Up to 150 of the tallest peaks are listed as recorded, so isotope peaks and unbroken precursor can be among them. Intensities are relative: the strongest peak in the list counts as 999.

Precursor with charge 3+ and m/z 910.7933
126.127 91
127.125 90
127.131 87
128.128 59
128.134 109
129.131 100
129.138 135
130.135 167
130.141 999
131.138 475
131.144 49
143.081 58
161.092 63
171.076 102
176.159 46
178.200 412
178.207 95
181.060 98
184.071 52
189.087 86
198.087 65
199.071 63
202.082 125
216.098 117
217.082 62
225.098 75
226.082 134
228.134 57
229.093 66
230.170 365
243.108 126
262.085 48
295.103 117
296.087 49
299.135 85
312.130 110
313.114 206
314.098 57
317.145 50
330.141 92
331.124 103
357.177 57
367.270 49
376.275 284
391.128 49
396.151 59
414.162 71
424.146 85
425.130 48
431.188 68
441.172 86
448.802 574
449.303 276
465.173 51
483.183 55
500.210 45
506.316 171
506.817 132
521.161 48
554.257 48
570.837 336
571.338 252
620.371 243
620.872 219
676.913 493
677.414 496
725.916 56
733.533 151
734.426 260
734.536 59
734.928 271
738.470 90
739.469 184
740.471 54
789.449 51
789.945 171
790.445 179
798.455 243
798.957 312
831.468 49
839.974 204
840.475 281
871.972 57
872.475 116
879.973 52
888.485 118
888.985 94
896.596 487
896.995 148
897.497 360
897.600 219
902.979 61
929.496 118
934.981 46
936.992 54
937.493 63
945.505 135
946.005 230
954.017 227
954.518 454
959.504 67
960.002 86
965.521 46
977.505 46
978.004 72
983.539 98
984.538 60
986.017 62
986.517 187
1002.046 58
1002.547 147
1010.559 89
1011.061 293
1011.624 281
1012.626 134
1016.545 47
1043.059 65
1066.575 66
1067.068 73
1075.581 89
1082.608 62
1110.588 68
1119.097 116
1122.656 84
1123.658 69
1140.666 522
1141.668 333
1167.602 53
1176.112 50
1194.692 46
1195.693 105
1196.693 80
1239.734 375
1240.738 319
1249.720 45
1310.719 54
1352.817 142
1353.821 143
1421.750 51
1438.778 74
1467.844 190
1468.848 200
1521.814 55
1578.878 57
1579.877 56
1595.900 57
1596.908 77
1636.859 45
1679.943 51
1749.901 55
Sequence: TSQNSELNNM(ox)QDLVEDYK(tmt)K(tmt) (99%)
Elemental formula: C109[13C]8H190N28[15N]2O42S
Calculated mass: 2729.3584 Da
Cleavages seen: 14 of 18
Protein: Keratin, type II cytoskeletal 2 epidermal (KRT2, P35908)
Position in protein: 248-266
Species: Homo sapiens
Measured neutral mass: 2729.358 Da
Annotated peaks:
126.127,tag reporter
127.125,tag reporter
127.131,tag reporter
128.128,tag reporter
128.134,tag reporter
129.131,tag reporter
129.138,tag reporter
130.135,tag reporter
130.141,tag reporter
131.138,tag reporter
131.144,tag reporter
161.092,a(2)+
171.076,b(2)-H2O+
189.087,b(2)+
230.170,whole tag
299.135,b(3)-H2O+
312.130,internal SQN-H2O
313.114,internal NSE-H2O
317.145,b(3)+
330.141,internal SQN
331.124,internal NSE
357.177,internal ELN
367.270,y(2)++
376.275,y(1)+
391.128,internal M(ox)QD
414.162,b(4)-NH3+
431.188,b(4)+
448.802,y(3)++
449.303,y(3)++ isotope
500.210,b(5)-H2O+
506.316,y(4)++
506.817,y(4)++ isotope
570.837,y(5)++
571.338,y(5)++ isotope
620.371,y(6)++
620.872,y(6)++ isotope
676.913,y(7)++
677.414,y(7)++ isotope
725.916,y(8)-NH3++
733.533,y(2)+
734.426,y(8)++
734.536,y(2)+ isotope
734.928,y(8)++ isotope
789.449,y(9)-H2O++
789.945,y(9)-NH3++
790.445,y(9)-NH3++ isotope
798.455,y(9)++
798.957,y(9)++ isotope
839.974,y(10)-CH4SO++
840.475,y(10)-CH4SO++ isotope
871.972,y(10)++
872.475,y(10)++ isotope
896.596,y(3)+
897.600,y(3)+ isotope
954.017,y(12)-CH4SO++
954.518,y(12)-CH4SO++ isotope
977.505,y(12)-NH3++
978.004,y(12)-NH3++ isotope
986.017,y(12)++
1011.624,y(4)+
1012.626,y(4)+ isotope
1122.656,y(5)-H2O+
1123.658,y(5)-H2O+ isotope
1140.666,y(5)+
1141.668,y(5)+ isotope
1239.734,y(6)+
1240.738,y(6)+ isotope
1352.817,y(7)+
1353.821,y(7)+ isotope
1467.844,y(8)+
1468.848,y(8)+ isotope
1578.878,y(9)-NH3+
1579.877,y(9)-NH3+ isotope
1595.900,y(9)+
1596.908,y(9)+ isotope

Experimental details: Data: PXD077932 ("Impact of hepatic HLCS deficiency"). This one is from Mus musculus. Enzyme: trypsin. Data were collected with HCD fragmentation on Orbitrap Fusion Lumos.